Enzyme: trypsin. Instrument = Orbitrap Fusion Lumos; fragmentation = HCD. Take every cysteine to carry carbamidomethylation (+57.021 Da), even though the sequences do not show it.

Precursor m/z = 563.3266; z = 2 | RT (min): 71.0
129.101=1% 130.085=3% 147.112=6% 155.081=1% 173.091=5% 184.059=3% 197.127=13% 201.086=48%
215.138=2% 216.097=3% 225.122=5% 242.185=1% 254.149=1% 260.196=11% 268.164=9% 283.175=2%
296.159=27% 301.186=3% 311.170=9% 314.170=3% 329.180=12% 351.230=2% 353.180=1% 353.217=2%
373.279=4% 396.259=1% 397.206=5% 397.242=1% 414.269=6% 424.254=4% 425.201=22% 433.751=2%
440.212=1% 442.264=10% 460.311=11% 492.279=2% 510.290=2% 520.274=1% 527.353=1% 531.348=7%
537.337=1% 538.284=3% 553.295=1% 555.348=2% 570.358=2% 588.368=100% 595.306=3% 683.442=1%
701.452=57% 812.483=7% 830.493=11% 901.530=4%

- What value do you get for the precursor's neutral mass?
  Result 1124.639 Da; calc: (m/z − 1.00728) × 2.

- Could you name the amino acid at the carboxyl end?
  Lysine (K).

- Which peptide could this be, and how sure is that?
    (pyro)-QIAEIGASLIK (prob. 0.99)

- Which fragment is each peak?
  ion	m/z
y1-H2O	129.10
y1-NH3	130.09
y1	147.11
internal AE-CO	173.09
a2	197.13
internal AE	201.09
internal GAS	216.10
b2	225.12
y2-H2O	242.19
y2	260.20
a3	268.16
b3	296.16
internal IAE	314.17
internal IGAS	329.18
y7(2+)	351.23
y3	373.28
a4	397.21
b4	425.20
y9-H2O(2+)	442.26
y4	460.31
a5	510.29
b5-H2O	520.27
y5	531.35
b5	538.28
y6-H2O	570.36
y6	588.37
b6	595.31
y7-H2O	683.44
y7	701.45
y8-H2O	812.48
y8	830.49
y9	901.53

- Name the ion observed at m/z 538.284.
  The peak at m/z 538.284 is the ion b5, which here means the first 5 residues (QIAEI), charge 1+.

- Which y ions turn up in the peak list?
  y1, y2, y3, y4, y5, y6, y7, y8 and y9.

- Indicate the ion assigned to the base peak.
  The ion observed at m/z 588.368 is y6. It represents the last 6 residues (GASLIK), charge 1+.